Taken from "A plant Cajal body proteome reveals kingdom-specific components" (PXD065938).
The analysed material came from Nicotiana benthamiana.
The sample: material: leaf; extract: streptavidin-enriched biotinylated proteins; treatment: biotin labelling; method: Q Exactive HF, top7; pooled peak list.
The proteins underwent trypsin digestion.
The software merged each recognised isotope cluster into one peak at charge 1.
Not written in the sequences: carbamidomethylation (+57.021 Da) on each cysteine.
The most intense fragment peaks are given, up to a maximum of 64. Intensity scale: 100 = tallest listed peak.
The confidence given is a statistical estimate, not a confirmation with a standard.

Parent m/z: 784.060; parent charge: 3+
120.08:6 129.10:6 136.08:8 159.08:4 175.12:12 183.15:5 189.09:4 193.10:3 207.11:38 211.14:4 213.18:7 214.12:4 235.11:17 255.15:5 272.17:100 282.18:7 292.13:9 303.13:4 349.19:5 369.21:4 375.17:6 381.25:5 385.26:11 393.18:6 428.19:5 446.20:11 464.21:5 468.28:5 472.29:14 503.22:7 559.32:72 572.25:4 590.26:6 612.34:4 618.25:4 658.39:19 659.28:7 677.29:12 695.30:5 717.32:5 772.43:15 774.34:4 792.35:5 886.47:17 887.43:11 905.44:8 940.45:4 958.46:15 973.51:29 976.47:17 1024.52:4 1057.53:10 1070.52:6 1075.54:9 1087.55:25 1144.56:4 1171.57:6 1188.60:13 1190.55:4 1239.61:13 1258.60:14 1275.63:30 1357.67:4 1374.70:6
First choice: SFGTAGSSPIAVSTNSNNVSSIPR (confidence 99%)
Mods: none
Monoisotopic mass: 2349.1561 Da
Cleavages seen: 20 of 23
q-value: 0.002
Observed mass: 2349.158 Da
Order not fixed by the main ion series: S1-F2, G6-S8
What each peak is:
* 120.08 = imm. F
* 159.08 = int GT
* 175.12 = y1
* 183.15 = int PI-CO
* 189.09 = int ST
* 207.11 = a2
* 211.14 = int PI
* 214.12 = int NV
* 235.11 = b2
* 255.15 = y2-NH3
* 272.17 = y2
* 282.18 = int PIA
* 292.13 = b3
* 303.13 = int STN
* 369.21 = int SPIA
* 375.17 = b4-H2O
* 381.25 = int PIAV
* 385.26 = y3
* 393.18 = b4
* 446.20 = b5-H2O
* 464.21 = b5
* 468.28 = int PIAVS
* 472.29 = y4
* 503.22 = b6-H2O
* 559.32 = y5
* 590.26 = b7-H2O
* 658.39 = y6
* 677.29 = b8-H2O
* 695.30 = b8
* 772.43 = y7
* 774.34 = b9-H2O
* 792.35 = b9
* 886.47 = y8
* 887.43 = b10-H2O
* 905.44 = b10
* 958.46 = b11-H2O
* 973.51 = y9
* 976.47 = b11
* 1057.53 = b12-H2O
* 1070.52 = y10-NH3
* 1075.54 = b12
* 1087.55 = y10
* 1144.56 = b13-H2O
* 1171.57 = y11-NH3
* 1188.60 = y11
* 1258.60 = y12-NH3
* 1275.63 = y12
* 1357.67 = y13-NH3
* 1374.70 = y13